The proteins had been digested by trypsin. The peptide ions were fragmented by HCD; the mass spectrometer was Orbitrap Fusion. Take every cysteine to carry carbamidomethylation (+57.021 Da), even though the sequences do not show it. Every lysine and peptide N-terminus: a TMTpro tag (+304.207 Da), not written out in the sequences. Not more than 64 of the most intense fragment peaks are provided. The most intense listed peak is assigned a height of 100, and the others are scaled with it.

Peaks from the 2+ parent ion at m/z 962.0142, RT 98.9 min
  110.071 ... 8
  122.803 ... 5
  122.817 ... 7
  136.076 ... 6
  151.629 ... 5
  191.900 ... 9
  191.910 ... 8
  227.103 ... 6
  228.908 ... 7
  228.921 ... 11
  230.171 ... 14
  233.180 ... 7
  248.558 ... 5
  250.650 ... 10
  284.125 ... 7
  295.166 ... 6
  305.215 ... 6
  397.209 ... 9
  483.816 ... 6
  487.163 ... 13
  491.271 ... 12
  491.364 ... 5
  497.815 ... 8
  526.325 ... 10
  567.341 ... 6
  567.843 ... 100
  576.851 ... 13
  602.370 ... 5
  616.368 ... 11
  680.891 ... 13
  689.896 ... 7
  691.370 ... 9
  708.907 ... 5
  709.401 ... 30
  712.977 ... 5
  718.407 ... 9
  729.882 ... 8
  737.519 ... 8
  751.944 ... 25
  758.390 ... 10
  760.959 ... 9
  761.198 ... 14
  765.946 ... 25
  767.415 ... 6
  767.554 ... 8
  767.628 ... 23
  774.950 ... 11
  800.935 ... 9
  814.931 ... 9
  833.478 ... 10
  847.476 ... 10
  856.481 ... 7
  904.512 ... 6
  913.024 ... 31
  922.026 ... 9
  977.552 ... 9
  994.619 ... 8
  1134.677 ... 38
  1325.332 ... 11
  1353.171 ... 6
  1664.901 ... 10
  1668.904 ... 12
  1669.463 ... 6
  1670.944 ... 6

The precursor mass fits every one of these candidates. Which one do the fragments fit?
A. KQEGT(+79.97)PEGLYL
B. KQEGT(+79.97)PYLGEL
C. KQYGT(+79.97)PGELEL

A

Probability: 99%
Ion assignments: y2 (295.166), y6 (691.370), b1 (737.519), b3 (994.619), b7++ (729.882), b8++ (758.390), b9++ (814.931), b5-H3PO4 (1134.677), b5-H3PO4++ (567.843), b6-H3PO4++ (616.368), b7-H3PO4++ (680.891), b8-H3PO4++ (709.401), b9-H3PO4++ (765.946), b10-H3PO4++ (847.476), parent-H3PO4++ (913.024), internal-PE (227.103), internal-PEG (284.125), internal-PEGL (397.209), imm(Y) (136.076), tag ion (305.215)